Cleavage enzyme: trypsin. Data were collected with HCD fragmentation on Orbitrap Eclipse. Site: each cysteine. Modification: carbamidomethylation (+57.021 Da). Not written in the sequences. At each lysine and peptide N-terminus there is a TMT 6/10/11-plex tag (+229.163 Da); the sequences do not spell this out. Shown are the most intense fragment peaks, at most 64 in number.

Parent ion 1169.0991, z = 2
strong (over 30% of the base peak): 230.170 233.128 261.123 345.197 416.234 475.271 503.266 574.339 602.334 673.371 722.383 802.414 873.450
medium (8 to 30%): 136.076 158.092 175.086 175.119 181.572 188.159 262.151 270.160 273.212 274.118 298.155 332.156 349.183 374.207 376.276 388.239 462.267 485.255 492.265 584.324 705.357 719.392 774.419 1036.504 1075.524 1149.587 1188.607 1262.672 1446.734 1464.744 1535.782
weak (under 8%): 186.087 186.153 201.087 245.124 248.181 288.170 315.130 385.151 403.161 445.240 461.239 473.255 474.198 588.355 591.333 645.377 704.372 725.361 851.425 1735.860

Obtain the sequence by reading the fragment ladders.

The precursor ion (m/z 1169.0991, charge 2+) has a neutral mass of 2336.184 Da.

y series, reading in from the C-terminus, initial value water plus a proton (19.018):
y1 175.119: +156.101 = R
y2 262.151: +87.032 = S
y3 349.183: +87.032 = S
y4 462.267: +113.084 = L/I
y6 722.383: +260.116 = a gap that could be L/I + M(+15.99), or P + Y
y7 851.425: +129.042 = E
y9 1036.504: +185.079 = a gap that could be A + N, or G + Q
y10 1149.587: +113.083 = L/I
y11 1262.672: +113.085 = L/I
y? 1464.744: +202.072 = a gap that could be A + M, or D + S
y? 1535.782: +71.038 = A
y? 1735.860: +200.078 = a gap that could be A + E
MH+ minus the last y ion: 601.33 = a gap consistent with W + W, after taking off the terminal +229.16

The b series goes from the N-terminus, and its starting value is a proton (1.007):
b1 345.197: +344.190 = D with the terminal +229.16
b2 416.234: +71.037 = A
b3 503.266: +87.032 = S
b4 602.334: +99.068 = V
b5 673.371: +71.037 = A
b6 802.414: +129.043 = E
b7 873.450: +71.036 = A
b? 1075.524: +202.074 = a gap that could be A + M, or D + S
b? 1188.607: +113.083 = L/I

These steps get as far as DASVAEA<202.074>LL<185.079>E<260.116>LSSR, leaving the gaps open. Leu and Ile weigh the same, so both are written L.

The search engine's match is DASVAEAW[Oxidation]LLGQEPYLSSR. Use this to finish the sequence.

The gap of 202.074 is W[Oxidation], calculated 202.074.
The gap of 185.079 is GQ, calculated 185.080.
The gap of 260.116 is PY, calculated 260.116.
Calculated mass 2336.185 Da; observed 2336.184 Da.

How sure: strong
Peak assignments: 175.119 y1; 262.151 y2; 349.183 y3; 462.267 y4; 722.383 y6; 851.425 y7; 1036.504 y9; 1149.587 y10; 1262.672 y11; 1464.744 y12; 1535.782 y13; 1735.860 y15; 345.197 b1; 416.234 b2; 503.266 b3; 602.334 b4; 673.371 b5; 802.414 b6; 873.450 b7; 1075.524 b8; 1188.607 b9; 158.092 y1-NH3; 245.124 y2-NH3; 332.156 y3-NH3; 445.240 y4-NH3; 704.372 y6-H2O; 705.357 y6-NH3; 1446.734 y12-H2O; 485.255 b3-H2O; 584.324 b4-H2O; 388.239 a2; 475.271 a3; 574.339 a4; 645.377 a5; 774.419 a6; 186.087 internal GQ; 201.087 internal AE; 233.128 internal PY-CO; 261.123 internal PY; 274.118 internal AW[Oxidation]; 315.130 internal GQE; 374.207 internal PYL; 385.151 internal EAW[Oxidation]-H2O; 403.161 internal EAW[Oxidation]; 461.239 internal PYLS; 474.198 internal AEAW[Oxidation]; 136.076 Imm-Y; 230.170 cleaved tag